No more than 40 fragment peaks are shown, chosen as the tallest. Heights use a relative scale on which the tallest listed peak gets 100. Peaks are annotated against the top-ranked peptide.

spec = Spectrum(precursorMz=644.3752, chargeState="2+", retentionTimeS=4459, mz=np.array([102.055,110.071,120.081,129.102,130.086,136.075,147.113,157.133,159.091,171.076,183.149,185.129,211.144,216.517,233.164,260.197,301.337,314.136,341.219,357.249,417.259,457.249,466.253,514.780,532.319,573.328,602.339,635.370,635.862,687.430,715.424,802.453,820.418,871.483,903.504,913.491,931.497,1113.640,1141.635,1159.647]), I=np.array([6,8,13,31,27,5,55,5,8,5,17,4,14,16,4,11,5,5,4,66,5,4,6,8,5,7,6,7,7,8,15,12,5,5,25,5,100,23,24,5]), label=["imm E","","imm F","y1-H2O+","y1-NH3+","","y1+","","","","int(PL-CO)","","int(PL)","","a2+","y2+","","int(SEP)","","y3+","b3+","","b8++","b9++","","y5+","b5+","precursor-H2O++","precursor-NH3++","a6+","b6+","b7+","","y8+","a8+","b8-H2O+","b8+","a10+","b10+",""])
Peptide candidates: {"LFRGQISEPLK": 0.99}
Modified residues: none | Calculated mass: 1286.7347 Da | Precursor error: +0.9 ppm | Backbone bonds with an ion: 7 of 10 | Protein: Hexokinase-1 (Hk1, P17710) | Residues: 823-833 | Taxon: Mus musculus | Precursor neutral mass: 1286.736 Da | Termini: one end was not made by the enzyme

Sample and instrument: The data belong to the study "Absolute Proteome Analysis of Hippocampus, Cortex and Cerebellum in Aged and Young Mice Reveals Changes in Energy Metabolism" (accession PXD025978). Taxon: Mus musculus. Digest: trypsin. Data were collected with HCD fragmentation on Q Exactive HF.